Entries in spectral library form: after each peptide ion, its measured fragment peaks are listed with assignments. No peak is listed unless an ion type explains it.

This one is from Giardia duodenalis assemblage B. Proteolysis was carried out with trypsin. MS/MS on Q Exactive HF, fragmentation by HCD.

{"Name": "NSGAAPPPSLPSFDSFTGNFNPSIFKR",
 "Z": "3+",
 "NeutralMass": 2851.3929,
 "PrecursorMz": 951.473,
 "mz": [202.082, 216.098, 241.093, 259.104, 273.121, 287.137, 312.130, 313.114, 330.141, 373.186, 383.167, 384.151, 395.229, 401.178, 450.283, 492.283, 747.452, 861.499, 980.985, 1129.573, 1178.099, 1179.622, 1218.120, 1226.610, 1262.131, 1280.665, 1427.730, 1514.777, 1960.967, 2258.108],
 "intensity": [52.1, 14.9, 7.8, 49.7, 7.9, 14.3, 11.1, 34.0, 62.3, 10.6, 15.6, 23.0, 11.0, 34.4, 10.0, 29.6, 29.3, 15.8, 14.1, 19.3, 46.4, 14.6, 8.5, 100.0, 8.6, 10.6, 11.4, 19.8, 30.1, 7.6],
 "ann": ["b2+", "int. SGA", "b3-H2O+", "b3+", "int. TGN", "int. SGAA", "b4-H2O+", "b4-NH3+", "b4+", "a5+", "b5-H2O+", "b5-NH3+", "int. PPSL", "b5+", "y3+", "int. PPPSL", "y6+", "y7+", "y17++", "y20++", "y21++", "y10+", "y22-NH3++", "y22++", "y23++", "y11+", "y12+", "y13+", "y17+", "y20+"]}
Estimated confidence: 0.99

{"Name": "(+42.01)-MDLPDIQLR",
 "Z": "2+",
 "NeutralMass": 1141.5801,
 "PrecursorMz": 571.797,
 "mz": [84.045, 86.097, 88.040, 101.071, 104.053, 146.063, 174.058, 175.119, 201.123, 213.087, 229.118, 288.203, 289.085, 371.216, 374.173, 416.260, 454.230, 529.345, 644.371, 741.425, 969.532],
 "intensity": [2.7, 100.0, 4.3, 3.0, 9.7, 12.4, 30.8, 15.9, 13.6, 4.7, 3.7, 2.2, 28.0, 16.7, 3.2, 3.7, 3.8, 27.0, 8.5, 80.2, 5.1],
 "ann": ["immonium Q-NH3", "immonium L/I", "immonium D", "immonium Q", "immonium M", "a1+", "b1+", "y1+", "int. DL-CO", "int. PD", "int. DL", "y2+", "b2+", "y6++", "a3+", "y3+", "int. PDIQ", "y4+", "y5+", "y6+", "y8+"]}
Estimated confidence: 0.99

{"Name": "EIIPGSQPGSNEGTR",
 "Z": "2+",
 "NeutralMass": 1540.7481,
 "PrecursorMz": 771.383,
 "mz": [155.082, 175.119, 215.139, 225.123, 242.114, 243.134, 259.141, 333.188, 356.217, 370.172, 409.194, 584.771, 593.776, 650.317, 720.323, 817.380, 945.444, 1032.472, 1089.494, 1169.523, 1186.544],
 "intensity": [7.0, 7.7, 29.8, 7.6, 6.6, 48.7, 4.7, 4.8, 3.8, 22.9, 3.4, 8.8, 100.0, 12.6, 3.7, 68.0, 5.2, 5.5, 9.9, 3.5, 67.7],
 "ann": ["int. PG", "y1+", "a2+", "b2-H2O+", "int. PGS", "b2+", "y2-NH3+", "y3+", "b3+", "int. PGSQ", "y8++", "y12-H2O++", "y12++", "y13++", "y7+", "y8+", "y9+", "y10+", "y11+", "y12-NH3+", "y12+"]}
Estimated confidence: 0.99

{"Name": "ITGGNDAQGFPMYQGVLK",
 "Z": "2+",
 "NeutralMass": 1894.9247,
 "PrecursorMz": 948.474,
 "mz": [136.076, 147.113, 187.144, 197.129, 200.102, 215.139, 216.098, 229.095, 254.149, 260.197, 285.157, 330.143, 344.119, 392.164, 416.288, 520.225, 527.318, 540.245, 541.227, 544.348, 558.253, 611.273, 612.256, 629.289, 676.310, 707.415, 935.502, 961.432, 1082.563, 1139.591, 1250.623, 1267.654, 1338.679, 1453.706, 1681.769],
 "intensity": [6.4, 11.0, 11.5, 4.9, 4.7, 9.3, 5.2, 4.2, 5.4, 12.1, 4.1, 7.4, 8.6, 4.2, 22.0, 4.8, 4.1, 6.1, 8.0, 12.7, 4.9, 5.0, 4.1, 5.2, 7.6, 12.2, 100.0, 5.3, 19.4, 60.9, 13.9, 14.3, 17.4, 6.6, 4.2],
 "ann": ["immonium Y", "y1+", "a2+", "b2-H2O+", "int. AQ", "b2+", "int. TGG", "int. GGN", "b3-H2O+", "y2+", "int. QGV", "int. TGGN", "int. GGND", "int. PMY", "y4+", "int. PMYQ", "y5-NH3+", "b6-H2O+", "b6-NH3+", "y5+", "b6+", "b7-H2O+", "b7-NH3+", "b7+", "int. PMYQGV", "y6+", "y8+", "b10+", "y9+", "y10+", "y11-NH3+", "y11+", "y12+", "y13+", "y16+"]}
Estimated confidence: 0.99

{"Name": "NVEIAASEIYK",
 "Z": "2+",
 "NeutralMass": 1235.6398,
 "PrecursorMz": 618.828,
 "mz": [86.097, 87.056, 102.055, 129.102, 130.086, 136.076, 147.113, 157.134, 185.128, 186.123, 197.093, 201.123, 214.118, 229.118, 296.160, 310.175, 314.170, 326.135, 330.167, 343.161, 359.157, 423.262, 552.304, 639.333, 710.372, 781.408, 894.497, 1005.519, 1023.536],
 "intensity": [25.5, 3.3, 6.9, 18.4, 4.4, 22.2, 8.2, 4.1, 8.4, 100.0, 3.7, 45.0, 41.9, 15.0, 3.3, 12.7, 6.4, 3.1, 3.5, 24.2, 3.5, 5.9, 4.0, 7.3, 14.8, 31.2, 14.9, 4.4, 25.4],
 "ann": ["immonium L/I", "a1+", "immonium E", "y1-H2O+", "y1-NH3+", "immonium Y", "y1+", "int. IA-CO", "int. IA", "a2+", "b2-NH3+", "int. VE-CO", "b2+", "int. VE", "int. EIA-H2O", "y2+", "int. EIA", "b3-NH3+", "int. SEI", "b3+", "int. AASE", "y3+", "y4+", "y5+", "y6+", "y7+", "y8+", "y9-H2O+", "y9+"]}
Estimated confidence: 0.99